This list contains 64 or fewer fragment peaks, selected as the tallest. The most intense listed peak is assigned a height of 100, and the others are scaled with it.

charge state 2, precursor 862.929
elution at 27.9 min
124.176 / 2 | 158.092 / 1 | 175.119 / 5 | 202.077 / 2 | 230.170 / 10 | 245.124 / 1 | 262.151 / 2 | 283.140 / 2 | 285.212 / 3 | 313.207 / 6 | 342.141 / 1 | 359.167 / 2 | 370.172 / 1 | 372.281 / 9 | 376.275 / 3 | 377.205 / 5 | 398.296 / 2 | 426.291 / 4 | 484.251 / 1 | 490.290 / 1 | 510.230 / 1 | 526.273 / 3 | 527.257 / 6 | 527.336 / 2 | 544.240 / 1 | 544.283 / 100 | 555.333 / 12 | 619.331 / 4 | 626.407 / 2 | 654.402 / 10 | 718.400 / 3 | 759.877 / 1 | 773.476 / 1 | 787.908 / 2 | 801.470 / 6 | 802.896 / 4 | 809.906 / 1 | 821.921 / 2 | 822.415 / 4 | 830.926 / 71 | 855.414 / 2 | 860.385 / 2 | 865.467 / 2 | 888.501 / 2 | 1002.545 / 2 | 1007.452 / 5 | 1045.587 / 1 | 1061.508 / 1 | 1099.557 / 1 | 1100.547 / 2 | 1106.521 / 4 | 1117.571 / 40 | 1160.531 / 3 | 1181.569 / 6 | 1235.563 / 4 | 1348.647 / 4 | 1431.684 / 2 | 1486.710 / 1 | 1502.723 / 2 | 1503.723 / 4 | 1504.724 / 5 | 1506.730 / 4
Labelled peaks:
175.119,y(1) +R
262.151,y(2) +S
544.283,y(5) +PAN
860.385,y(8) +SND
1007.452,y(9) +F
1106.521,y(10) +V
1235.563,y(11) +E
1348.647,y(12) +I
377.205,b(1) +(tmt)-M(ox)
490.290,b(2) +I
619.331,b(3) +E
718.400,b(4) +V
865.467,b(5) +F
1181.569,b(8) +SND
158.092,y(1)-NH3
245.124,y(2)-NH3
359.167,y(3)-NH3
526.273,y(5)-H2O
527.257,y(5)-NH3
426.291,b(2)-CH4SO
555.333,b(3)-CH4SO
654.402,b(4)-CH4SO
801.470,b(5)-CH4SO
888.501,b(6)-CH4SO
1002.545,b(7)-CH4SO
1117.571,b(8)-CH4SO
830.926,p-CH4SO²⁺
283.140,internal PAN
370.172,internal PANS
230.170,whole tag
Best hit: (tmt)-M(ox)IEVFSNDPANSR (0.99)
Molecular formula: C70[13C]4H118N19[15N]O25S; Theoretical neutral mass: 1723.8402 Da; Matched intensity: 80%; Bond coverage: 8 of 12

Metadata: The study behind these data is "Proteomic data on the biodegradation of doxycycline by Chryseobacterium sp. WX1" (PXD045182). Sample organism: Chryseobacterium sp. P567. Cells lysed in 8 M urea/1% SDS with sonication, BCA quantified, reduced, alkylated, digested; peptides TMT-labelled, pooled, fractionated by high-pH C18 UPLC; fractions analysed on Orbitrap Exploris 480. Conditions of this sample: strain: WX1; material: cells; time: 24 h; medium: doxycycline degradation medium. The proteins underwent trypsin digestion. How were the spectra acquired? On Orbitrap Exploris 480, using HCD.